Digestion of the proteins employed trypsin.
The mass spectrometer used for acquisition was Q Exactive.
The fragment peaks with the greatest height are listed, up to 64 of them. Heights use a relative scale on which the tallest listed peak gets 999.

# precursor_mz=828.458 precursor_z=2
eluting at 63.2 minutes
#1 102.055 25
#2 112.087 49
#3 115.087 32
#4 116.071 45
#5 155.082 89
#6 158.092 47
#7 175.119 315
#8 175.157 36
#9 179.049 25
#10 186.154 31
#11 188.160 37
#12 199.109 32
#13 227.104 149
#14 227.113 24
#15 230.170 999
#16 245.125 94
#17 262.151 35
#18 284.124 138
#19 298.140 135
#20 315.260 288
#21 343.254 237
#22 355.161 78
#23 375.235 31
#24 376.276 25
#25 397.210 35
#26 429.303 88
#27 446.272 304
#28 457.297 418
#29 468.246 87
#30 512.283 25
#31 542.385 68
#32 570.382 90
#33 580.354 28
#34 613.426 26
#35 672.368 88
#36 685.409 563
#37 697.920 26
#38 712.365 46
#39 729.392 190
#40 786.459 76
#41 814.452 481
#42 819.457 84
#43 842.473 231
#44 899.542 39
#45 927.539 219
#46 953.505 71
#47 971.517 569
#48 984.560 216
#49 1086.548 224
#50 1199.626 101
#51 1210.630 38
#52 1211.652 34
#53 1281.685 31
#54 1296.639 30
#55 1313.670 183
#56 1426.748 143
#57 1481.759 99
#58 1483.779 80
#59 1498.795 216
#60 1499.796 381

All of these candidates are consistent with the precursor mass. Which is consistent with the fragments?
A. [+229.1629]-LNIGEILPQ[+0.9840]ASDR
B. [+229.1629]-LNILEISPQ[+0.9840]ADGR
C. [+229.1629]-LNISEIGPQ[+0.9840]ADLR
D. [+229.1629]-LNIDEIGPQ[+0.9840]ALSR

(D)

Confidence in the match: 98%
Peak identities: 102.055 is imm. E | 112.087 is imm. R-NH3 | 155.082 is internal-GP | 158.092 is y1-NH3 | 175.119 is y1 | 199.109 is internal-PQ[+0.9840]-CO | 227.104 is internal-PQ[+0.9840] | 230.170 is whole tag | 245.125 is y2-NH3 | 262.151 is y2 | 284.124 is internal-GPQ[+0.9840] | 298.140 is internal-PQ[+0.9840]A | 315.260 is a1 | 343.254 is b1 | 355.161 is internal-GPQ[+0.9840]A | 375.235 is y3 | 397.210 is internal-EIGP | 429.303 is a2 | 446.272 is y4 | 457.297 is b2 | 542.385 is a3 | 570.382 is b3 | 672.368 is y6 | 685.409 is b4 | 712.365 is y7-NH3 | 729.392 is y7 | 786.459 is a5 | 814.452 is b5 | 819.457 is parent-H2O++ | 842.473 is y8 | 899.542 is a6 | 927.539 is b6 | 953.505 is y9-H2O | 971.517 is y9 | 984.560 is b7 | 1086.548 is y10 | 1199.626 is y11 | 1281.685 is b10 | 1296.639 is y12-NH3 | 1313.670 is y12